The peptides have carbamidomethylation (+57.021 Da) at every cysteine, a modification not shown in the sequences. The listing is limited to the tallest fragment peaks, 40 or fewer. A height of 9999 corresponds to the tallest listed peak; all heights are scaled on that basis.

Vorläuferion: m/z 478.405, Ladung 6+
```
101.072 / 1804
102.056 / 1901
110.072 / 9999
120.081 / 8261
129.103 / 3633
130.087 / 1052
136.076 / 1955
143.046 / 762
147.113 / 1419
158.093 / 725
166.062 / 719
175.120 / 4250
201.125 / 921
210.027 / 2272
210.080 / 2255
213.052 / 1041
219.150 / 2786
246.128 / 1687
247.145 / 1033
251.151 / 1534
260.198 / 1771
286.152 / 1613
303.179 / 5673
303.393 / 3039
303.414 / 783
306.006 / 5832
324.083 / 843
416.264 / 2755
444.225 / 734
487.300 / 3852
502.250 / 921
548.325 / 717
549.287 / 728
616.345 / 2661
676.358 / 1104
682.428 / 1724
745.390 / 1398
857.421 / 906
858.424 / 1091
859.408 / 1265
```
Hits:
1. NDQIHQAEFHHQQIKEHEEAIQR (confidence 0.90)
Modifications: none; Chemical formula: C122H185N41O40; Calculated mass: 2864.3702 Da; Share of listed intensity explained: 54%; Bonds covered: 7 of 22; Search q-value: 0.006; Protein match: ATP synthase F1 subunit epsilon (BcDNA:RE33866, Q0E8X8); Position in protein: 75-97; Protein's organism: Drosophila melanogaster
Identified fragments:
y1+: 175.120
y2+: 303.179
y3+: 416.264
y4+: 487.300
y5+: 616.345
y6+: 745.390
y13+++: 549.287
y1-NH3+: 158.093
y2-NH3+: 286.152
b2-NH3+: 213.052
IH internal: 251.151
Imm-Q: 101.072
Imm-E: 102.056
Imm-H: 110.072
Imm-F: 120.081

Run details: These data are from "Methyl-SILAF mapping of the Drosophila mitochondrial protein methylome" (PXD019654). The sample analysed here came from Drosophila melanogaster. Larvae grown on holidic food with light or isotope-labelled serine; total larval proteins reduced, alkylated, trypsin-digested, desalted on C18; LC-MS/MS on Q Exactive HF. The digestion used trypsin. Fragmentation method: HCD.